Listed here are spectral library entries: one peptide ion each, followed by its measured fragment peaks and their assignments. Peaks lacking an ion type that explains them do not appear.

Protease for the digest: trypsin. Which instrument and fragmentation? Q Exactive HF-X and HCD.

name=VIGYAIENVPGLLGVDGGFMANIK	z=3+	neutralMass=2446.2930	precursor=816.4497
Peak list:
MZ 120.082 INT 0.205 = immonium F
MZ 129.104 INT 0.247 = y1-H2O
MZ 136.077 INT 0.164 = immonium Y
MZ 147.115 INT 0.143 = y1
MZ 155.084 INT 0.202 = int PG
MZ 157.099 INT 0.138 = int GV
MZ 185.168 INT 0.229 = a2
MZ 213.162 INT 0.158 = b2
MZ 260.200 INT 0.077 = y2
MZ 268.169 INT 0.293 = int PGL
MZ 270.184 INT 0.105 = b3
MZ 374.245 INT 0.215 = y3
MZ 381.255 INT 0.102 = int PGLL
MZ 385.212 INT 0.072 = int LGVD
MZ 438.278 INT 0.132 = int PGLLG
MZ 445.283 INT 0.198 = y4
MZ 504.286 INT 0.113 = b5
MZ 576.324 INT 0.170 = y5
MZ 617.370 INT 0.123 = b6
MZ 723.396 INT 0.115 = y6
MZ 744.904 INT 0.328 = y15²⁺
MZ 780.417 INT 0.184 = y7
MZ 837.441 INT 0.591 = y8
MZ 843.436 INT 0.069 = b8-NH3
MZ 860.462 INT 0.169 = b8
MZ 942.505 INT 0.128 = b9-NH3
MZ 952.468 INT 1.000 = y9
MZ 959.531 INT 0.586 = b9
MZ 1051.536 INT 0.177 = y10
MZ 1056.578 INT 0.100 = b10
MZ 1108.556 INT 0.782 = y11
MZ 1113.597 INT 0.476 = b11
MZ 1221.637 INT 0.133 = y12
MZ 1226.693 INT 0.249 = b12
MZ 1396.798 INT 0.074 = b14
MZ 1488.799 INT 0.130 = y15
Certainty: 99%

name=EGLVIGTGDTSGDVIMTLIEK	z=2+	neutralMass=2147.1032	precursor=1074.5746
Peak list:
MZ 129.103 INT 0.086 = y1-H2O
MZ 147.115 INT 0.141 = y1
MZ 185.167 INT 0.125 = int LV-CO
MZ 187.073 INT 0.229 = b2
MZ 213.163 INT 0.102 = int LV
MZ 270.184 INT 0.130 = int GLV
MZ 272.164 INT 0.121 = a3
MZ 276.159 INT 0.133 = y2
MZ 282.149 INT 0.104 = b3-H2O
MZ 300.159 INT 1.000 = b3
MZ 371.233 INT 0.445 = y3-H2O
MZ 381.219 INT 0.363 = b4-H2O
MZ 389.244 INT 0.191 = y3
MZ 399.229 INT 0.836 = b4
MZ 484.320 INT 0.157 = y4-H2O
MZ 502.329 INT 0.122 = y4
MZ 512.315 INT 0.151 = b5
MZ 603.378 INT 0.219 = y5
MZ 734.418 INT 0.277 = y6
MZ 809.914 INT 0.110 = y16-H2O²⁺
MZ 847.509 INT 0.120 = y7
MZ 866.453 INT 0.121 = y17-H2O²⁺
MZ 875.464 INT 0.204 = y17²⁺
MZ 1118.635 INT 0.160 = y10
MZ 1205.658 INT 0.180 = y11
MZ 1306.707 INT 0.208 = y12
MZ 1478.758 INT 0.315 = y14
MZ 1579.810 INT 0.167 = y15
MZ 1636.830 INT 0.793 = y16
MZ 1749.925 INT 0.230 = y17
Certainty: 99%

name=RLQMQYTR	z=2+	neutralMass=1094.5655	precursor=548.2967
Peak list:
MZ 101.073 INT 0.074 = immonium Q
MZ 104.055 INT 0.086 = immonium M
MZ 112.089 INT 0.095 = immonium R-NH3
MZ 136.077 INT 0.332 = immonium Y
MZ 157.111 INT 0.075 = y1-H2O
MZ 158.095 INT 0.140 = y1-NH3
MZ 175.121 INT 0.580 = y1
MZ 259.143 INT 0.101 = y2-NH3
MZ 539.289 INT 0.231 = precursor-H2O²⁺
MZ 539.785 INT 1.000 = precursor-NH3²⁺
MZ 657.358 INT 0.189 = b5
MZ 698.343 INT 0.080 = y5
MZ 820.427 INT 0.113 = b6
MZ 826.400 INT 0.097 = y6
MZ 921.474 INT 0.108 = b7
MZ 939.484 INT 0.196 = y7
Certainty: 99%

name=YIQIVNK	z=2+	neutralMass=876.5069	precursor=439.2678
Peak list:
MZ 101.073 INT 0.090 = immonium Q
MZ 129.104 INT 0.339 = y1-H2O
MZ 130.088 INT 0.105 = y1-NH3
MZ 136.077 INT 1.000 = immonium Y
MZ 147.115 INT 0.229 = y1
MZ 185.167 INT 0.153 = int IV-CO
MZ 213.162 INT 0.040 = int IV
MZ 214.158 INT 0.061 = int IQ-CO
MZ 242.153 INT 0.123 = int IQ
MZ 244.133 INT 0.060 = y2-NH3
MZ 249.163 INT 0.903 = a2
MZ 261.159 INT 0.267 = y2
MZ 277.158 INT 0.103 = b2
MZ 341.222 INT 0.041 = int QIV
MZ 360.229 INT 0.211 = y3
MZ 405.219 INT 0.064 = b3
MZ 473.315 INT 0.110 = y4
MZ 584.349 INT 0.267 = y5-NH3
MZ 601.375 INT 0.337 = y5
MZ 714.461 INT 0.092 = y6
Certainty: 99%

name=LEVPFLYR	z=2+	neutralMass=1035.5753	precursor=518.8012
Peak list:
MZ 102.056 INT 0.042 = immonium E
MZ 120.082 INT 0.099 = immonium F
MZ 136.078 INT 0.032 = immonium Y
MZ 169.136 INT 0.019 = int VP-CO
MZ 175.121 INT 0.076 = y1
MZ 197.131 INT 0.025 = int VP
MZ 201.126 INT 0.091 = int EV-CO
MZ 215.142 INT 0.417 = a2
MZ 217.137 INT 0.056 = int PF-CO
MZ 229.122 INT 0.019 = int EV
MZ 243.137 INT 0.908 = b2
MZ 245.131 INT 0.048 = int PF
MZ 338.187 INT 0.030 = y2
MZ 342.205 INT 0.036 = b3
MZ 348.202 INT 0.273 = y5²⁺
MZ 358.216 INT 0.041 = int PFL
MZ 397.737 INT 0.033 = y6²⁺
MZ 451.272 INT 0.064 = y3
MZ 598.343 INT 0.110 = y4
MZ 678.368 INT 0.042 = y5-NH3
MZ 695.396 INT 1.000 = y5
MZ 794.466 INT 0.275 = y6
MZ 923.508 INT 0.069 = y7
Certainty: 99%